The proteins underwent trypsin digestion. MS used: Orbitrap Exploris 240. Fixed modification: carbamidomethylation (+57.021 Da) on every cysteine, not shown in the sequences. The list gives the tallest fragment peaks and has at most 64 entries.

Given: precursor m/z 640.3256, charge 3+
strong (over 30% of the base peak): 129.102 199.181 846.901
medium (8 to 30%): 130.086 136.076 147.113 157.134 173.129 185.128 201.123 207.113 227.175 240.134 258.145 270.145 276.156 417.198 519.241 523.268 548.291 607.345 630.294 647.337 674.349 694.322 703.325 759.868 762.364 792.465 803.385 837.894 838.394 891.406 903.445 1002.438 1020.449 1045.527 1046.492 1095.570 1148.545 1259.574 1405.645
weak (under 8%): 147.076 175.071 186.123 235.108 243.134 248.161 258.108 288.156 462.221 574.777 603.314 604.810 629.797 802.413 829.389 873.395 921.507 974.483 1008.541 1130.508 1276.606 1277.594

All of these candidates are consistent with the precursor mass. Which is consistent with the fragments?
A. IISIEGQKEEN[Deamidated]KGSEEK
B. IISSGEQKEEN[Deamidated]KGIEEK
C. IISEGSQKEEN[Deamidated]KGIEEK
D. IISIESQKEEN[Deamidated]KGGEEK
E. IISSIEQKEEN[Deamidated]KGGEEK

E = IISSIEQKEEN[Deamidated]KGGEEK.

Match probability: 99%
Assigned peaks:
y1-H2O+ 129.102
y1-NH3+ 130.086
int(SS-CO) 147.076
y1+ 147.113
int(IS-CO) 173.129
int(SS) 175.071
int(KG) 186.123
a2+ 199.181
int(IS) 201.123
b2+ 227.175
int(IE) 243.134
int(EQ) 258.108
y2-H2O+ 258.145
int(ISS-H2O) 270.145
y2+ 276.156
int(ISS) 288.156
int(SSIE) 417.198
y4+ 462.221
y5+ 519.241
y10++ 574.777
y11-H2O++ 629.797
y11-NH3++ 630.294
y6+ 647.337
y12-H2O++ 694.322
y12++ 703.325
y13++ 759.868
y7+ 762.364
y14++ 803.385
y15-H2O++ 837.894
y15-NH3++ 838.394
y15++ 846.901
y8-H2O+ 873.395
y8+ 891.406
y16++ 903.445
y9-H2O+ 1002.438
y9+ 1020.449
y10+ 1148.545
y11-NH3+ 1259.574
y11+ 1276.606
y12+ 1405.645